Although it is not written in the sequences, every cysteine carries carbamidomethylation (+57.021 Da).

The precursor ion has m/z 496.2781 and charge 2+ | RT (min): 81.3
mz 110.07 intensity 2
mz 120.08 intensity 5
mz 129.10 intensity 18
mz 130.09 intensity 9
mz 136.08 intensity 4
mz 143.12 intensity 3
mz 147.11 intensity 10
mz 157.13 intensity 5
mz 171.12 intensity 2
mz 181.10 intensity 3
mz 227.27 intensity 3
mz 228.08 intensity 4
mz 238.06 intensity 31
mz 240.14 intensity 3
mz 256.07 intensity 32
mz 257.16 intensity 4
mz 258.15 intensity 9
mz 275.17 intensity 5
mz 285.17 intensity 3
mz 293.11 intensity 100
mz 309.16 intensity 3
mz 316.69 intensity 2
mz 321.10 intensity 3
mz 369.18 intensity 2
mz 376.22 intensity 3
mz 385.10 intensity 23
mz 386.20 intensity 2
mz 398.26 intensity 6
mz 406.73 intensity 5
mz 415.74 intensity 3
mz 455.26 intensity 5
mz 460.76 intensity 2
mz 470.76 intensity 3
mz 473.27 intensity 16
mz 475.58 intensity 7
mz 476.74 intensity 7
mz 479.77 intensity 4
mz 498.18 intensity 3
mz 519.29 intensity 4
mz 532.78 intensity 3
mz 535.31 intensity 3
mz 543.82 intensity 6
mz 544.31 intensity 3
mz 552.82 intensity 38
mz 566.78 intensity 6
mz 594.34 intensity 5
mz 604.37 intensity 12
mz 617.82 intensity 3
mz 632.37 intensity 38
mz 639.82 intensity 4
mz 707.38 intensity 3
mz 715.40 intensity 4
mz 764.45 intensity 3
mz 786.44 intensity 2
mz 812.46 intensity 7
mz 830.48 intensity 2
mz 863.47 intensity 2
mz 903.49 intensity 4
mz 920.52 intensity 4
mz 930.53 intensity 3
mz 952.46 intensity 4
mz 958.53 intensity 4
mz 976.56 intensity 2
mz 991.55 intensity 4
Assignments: y1 +K (147.11), y2 +Q (275.17), y3 +T (376.22), y4 +P (473.27), y6 +PH (707.38), y8 +GR (920.52), y8^2 (460.76), b3 +AGR (285.17), b5 +PH (519.29), y1-18 (129.10), y1-17 (130.09), y2-18 (257.16), y2-17 (258.15), y4-18 (455.26), y8-17 (903.49), precursor (991.55), H immonium (110.07)
Candidate peptides:
#1 AGRPHPTQK 0.99
Theoretical neutral mass: 990.5359 Da
Bonds covered: 6 of 8
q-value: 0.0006
Protein's organism: Homo sapiens
Observed mass: 990.542 Da
Order taken from the database: G2-R3, P4-H5

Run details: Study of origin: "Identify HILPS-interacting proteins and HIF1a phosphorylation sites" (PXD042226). Organism of origin: Homo sapiens. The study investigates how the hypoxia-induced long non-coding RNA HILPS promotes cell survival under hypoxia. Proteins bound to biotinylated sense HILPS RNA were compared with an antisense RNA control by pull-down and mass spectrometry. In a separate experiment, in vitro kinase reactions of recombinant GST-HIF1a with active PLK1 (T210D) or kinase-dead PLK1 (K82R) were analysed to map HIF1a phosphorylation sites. Experimental condition: material: RNA pull-down eluate; treatment: bait: biotinylated antisense HILPS RNA (control). The proteins had been digested by trypsin. The measurements used Q Exactive as the mass spectrometer and HCD for fragmentation.